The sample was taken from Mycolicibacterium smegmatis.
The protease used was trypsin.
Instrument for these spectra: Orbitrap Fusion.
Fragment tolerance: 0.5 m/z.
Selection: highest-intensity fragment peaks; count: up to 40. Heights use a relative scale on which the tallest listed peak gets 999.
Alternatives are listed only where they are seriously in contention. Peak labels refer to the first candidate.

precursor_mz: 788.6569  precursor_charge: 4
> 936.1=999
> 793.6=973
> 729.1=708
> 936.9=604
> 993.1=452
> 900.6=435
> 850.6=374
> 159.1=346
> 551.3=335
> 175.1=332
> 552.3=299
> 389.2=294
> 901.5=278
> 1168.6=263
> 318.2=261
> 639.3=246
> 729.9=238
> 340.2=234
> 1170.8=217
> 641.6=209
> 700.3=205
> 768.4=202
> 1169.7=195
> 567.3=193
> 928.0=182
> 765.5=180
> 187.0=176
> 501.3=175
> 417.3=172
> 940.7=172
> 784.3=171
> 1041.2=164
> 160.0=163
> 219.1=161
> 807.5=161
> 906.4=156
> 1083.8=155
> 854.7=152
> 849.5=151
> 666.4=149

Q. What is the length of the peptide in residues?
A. Number of residues: 30.

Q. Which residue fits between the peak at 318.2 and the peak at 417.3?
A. Taking the difference yields 99.1, in agreement with valine (V), residue mass 99.1.

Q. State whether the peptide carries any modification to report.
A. Nope.

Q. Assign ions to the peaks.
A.
159.1 → y3 2+
175.1 → y1
318.2 → b3
389.2 → a4
417.3 → b4
551.3 → y5
567.3 → y15 3+
666.4 → y6
729.1 → y13 2+
765.5 → y7
793.6 → y14 2+
900.6 → y16 2+
936.1 → y17 2+
1168.6 → b12
1169.7 → b12 M+1
1170.8 → y22 2+

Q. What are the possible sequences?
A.
- IGFVPQGIGADLIATIEGFSREDVDAYAAR (confident)

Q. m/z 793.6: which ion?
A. m/z 793.6 is identified as y14 2+, representing the last 14 residues (EGFSREDVDAYAAR), charge 2+.

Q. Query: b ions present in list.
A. b3, b4 and b12.

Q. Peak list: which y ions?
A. y1, y3, y5, y6, y7, y13, y14, y15, y16, y17 and y22.